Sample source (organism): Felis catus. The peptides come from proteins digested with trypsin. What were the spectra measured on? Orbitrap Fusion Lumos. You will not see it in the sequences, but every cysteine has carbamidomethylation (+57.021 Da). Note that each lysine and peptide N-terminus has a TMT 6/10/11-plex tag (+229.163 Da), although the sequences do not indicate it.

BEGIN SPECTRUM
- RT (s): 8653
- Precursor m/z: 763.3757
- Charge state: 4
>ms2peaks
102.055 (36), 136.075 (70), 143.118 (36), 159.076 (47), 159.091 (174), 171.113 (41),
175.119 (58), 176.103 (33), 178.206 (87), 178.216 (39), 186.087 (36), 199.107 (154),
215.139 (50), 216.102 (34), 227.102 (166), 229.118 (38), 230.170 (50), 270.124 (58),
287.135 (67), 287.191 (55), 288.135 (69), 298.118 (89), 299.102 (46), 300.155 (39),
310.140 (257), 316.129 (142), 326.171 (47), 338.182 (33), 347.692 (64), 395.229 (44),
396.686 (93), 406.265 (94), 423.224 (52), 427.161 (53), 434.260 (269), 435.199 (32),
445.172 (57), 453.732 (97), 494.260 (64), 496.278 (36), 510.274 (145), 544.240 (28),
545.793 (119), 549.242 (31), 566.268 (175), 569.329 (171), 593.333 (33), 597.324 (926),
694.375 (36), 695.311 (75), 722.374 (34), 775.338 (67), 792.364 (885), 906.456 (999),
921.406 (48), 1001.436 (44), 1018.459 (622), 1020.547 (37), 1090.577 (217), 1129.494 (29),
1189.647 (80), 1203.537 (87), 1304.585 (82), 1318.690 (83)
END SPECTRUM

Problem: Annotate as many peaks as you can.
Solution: 102.055 imm E | 136.075 imm Y | 143.118 internal AV-CO | 159.076 internal TG | 159.091 imm W | 171.113 internal AV | 175.119 y1 | 186.087 internal GQ | 199.107 internal PE-CO | 215.139 internal IT | 227.102 internal PE | 229.118 internal DI | 230.170 whole tag | 287.135 internal TGQ | 287.191 b1 | 288.135 internal EW-CO | 298.118 internal EW-H2O | 300.155 internal DIA | 310.140 internal PPD | 316.129 internal EW | 326.171 internal PDI | 338.182 y2 | 396.686 y6²⁺ | 406.265 a2 | 423.224 internal PPDI | 427.161 internal EWE-H2O | 434.260 b2 | 435.199 y3-NH3 | 445.172 internal EWE | 494.260 internal PPDIA | 496.278 internal PDIAV | 544.240 internal VEWE | 549.242 y4-NH3 | 566.268 y4 | 569.329 a3 | 593.333 internal PPDIAV | 597.324 b3 | 694.375 b4 | 695.311 y5 | 775.338 y6-NH3 | 792.364 y6 | 906.456 b6 | 921.406 y7 | 1001.436 y8-NH3 | 1018.459 y8 | 1090.577 b8 | 1129.494 y9-NH3 | 1189.647 b9 | 1203.537 y10 | 1304.585 y11 | 1318.690 b10

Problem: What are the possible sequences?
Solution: GFYPPDIAVEWEITGQPEPENNYR
Estimated confidence: 0.99
Lower-ranked matches: -

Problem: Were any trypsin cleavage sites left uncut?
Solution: No.